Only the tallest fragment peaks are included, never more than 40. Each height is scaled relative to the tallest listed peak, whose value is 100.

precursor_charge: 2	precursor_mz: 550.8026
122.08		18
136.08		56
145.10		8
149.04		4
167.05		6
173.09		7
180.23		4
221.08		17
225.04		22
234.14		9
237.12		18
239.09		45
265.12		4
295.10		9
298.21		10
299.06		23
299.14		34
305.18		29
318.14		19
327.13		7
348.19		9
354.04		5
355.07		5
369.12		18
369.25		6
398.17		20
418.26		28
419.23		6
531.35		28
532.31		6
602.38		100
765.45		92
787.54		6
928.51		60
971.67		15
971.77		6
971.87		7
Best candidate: ATYYALLASK
How sure: confident, 99%
Elemental formula: C52H81N11O15; Calculated monoisotopic mass: 1099.5914 Da; Error: -0.6 ppm; Intensity explained: 71%; Cleavages seen: 7 of 9; Source protein: Uncharacterized protein (SS50377_17735, V6LE19); Taxon: Spironucleus salmonicida; Precursor neutral mass: 1099.591 Da
Peak annotations: 234.14 [y2], 305.18 [y3], 418.26 [y4], 531.35 [y5], 602.38 [y6], 765.45 [y7], 928.51 [y8], 173.09 [b2], 318.14 [b3-H2O], 145.10 [a2], 237.12 [int TY-CO], 265.12 [int TY], 298.21 [int ALL], 299.14 [int YY-CO], 327.13 [int YY], 348.19 [int YAL], 369.25 [int ALLA], 398.17 [int YYA], 136.08 [Imm-Y]

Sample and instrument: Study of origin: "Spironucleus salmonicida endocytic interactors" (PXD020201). Biological source: Spironucleus salmonicida. The sample: extract: native anti-HA co-immunoprecipitation eluate. Protein digestion was performed with trypsin. Data were collected on Orbitrap Fusion Lumos.